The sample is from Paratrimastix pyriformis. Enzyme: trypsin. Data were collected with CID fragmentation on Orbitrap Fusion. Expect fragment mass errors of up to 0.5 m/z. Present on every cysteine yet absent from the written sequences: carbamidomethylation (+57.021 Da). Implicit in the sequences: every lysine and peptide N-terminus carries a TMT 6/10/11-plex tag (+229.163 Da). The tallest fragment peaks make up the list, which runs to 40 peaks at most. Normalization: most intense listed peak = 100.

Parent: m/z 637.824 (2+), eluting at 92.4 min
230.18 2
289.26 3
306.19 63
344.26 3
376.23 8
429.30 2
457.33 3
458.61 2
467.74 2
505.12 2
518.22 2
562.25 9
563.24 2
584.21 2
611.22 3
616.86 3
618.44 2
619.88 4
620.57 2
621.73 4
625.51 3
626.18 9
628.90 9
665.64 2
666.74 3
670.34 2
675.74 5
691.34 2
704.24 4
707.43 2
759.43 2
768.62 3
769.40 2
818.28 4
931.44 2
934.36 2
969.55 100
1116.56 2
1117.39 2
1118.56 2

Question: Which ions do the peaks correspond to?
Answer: 306.19 is y2, 818.28 is y6, 931.44 is y7, 344.26 is b1, 457.33 is b2, 707.43 is b4, 969.55 is b6, 289.26 is y2-NH3, 429.30 is a2, 628.90 is precursor-H2O++

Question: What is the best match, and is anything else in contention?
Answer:
1) NIYSFDMR (prob. 0.98)

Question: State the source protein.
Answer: Uncharacterized protein (PAPYR_6715, A0ABQ8UEH8), residues 176 to 183.